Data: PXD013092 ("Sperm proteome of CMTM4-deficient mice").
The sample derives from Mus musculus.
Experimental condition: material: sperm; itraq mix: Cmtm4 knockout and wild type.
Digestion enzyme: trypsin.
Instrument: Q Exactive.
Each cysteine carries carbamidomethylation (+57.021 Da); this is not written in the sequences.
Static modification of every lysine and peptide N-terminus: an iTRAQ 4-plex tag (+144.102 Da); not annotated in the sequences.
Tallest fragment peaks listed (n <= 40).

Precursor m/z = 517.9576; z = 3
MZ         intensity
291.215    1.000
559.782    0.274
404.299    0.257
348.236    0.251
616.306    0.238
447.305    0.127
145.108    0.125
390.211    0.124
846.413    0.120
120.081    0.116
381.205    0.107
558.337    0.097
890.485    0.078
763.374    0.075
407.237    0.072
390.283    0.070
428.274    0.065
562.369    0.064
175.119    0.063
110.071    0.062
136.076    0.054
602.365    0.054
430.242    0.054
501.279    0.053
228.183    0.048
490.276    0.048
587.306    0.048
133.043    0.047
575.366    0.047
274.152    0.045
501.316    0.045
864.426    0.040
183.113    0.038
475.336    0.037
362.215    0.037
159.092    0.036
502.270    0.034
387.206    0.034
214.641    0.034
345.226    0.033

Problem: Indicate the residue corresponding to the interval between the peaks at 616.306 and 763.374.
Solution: gap=147.068; residue=phenylalanine (F); residue mass=147.068

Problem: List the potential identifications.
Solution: EVGADFTIQVGK
Match probability: 0.99

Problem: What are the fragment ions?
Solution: 291.215 -> y1, 348.236 -> y2, 447.305 -> y3, 575.366 -> y4, 274.152 -> b1, 430.242 -> b3, 501.279 -> b4, 616.306 -> b5, 763.374 -> b6, 864.426 -> b7, 558.337 -> y4-NH3, 846.413 -> b7-H2O, 345.226 -> a2, 120.081 -> immonium F, 145.108 -> tag ion

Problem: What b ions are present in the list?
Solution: b1, b3, b4, b5, b6 and b7.

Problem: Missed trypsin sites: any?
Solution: Zero.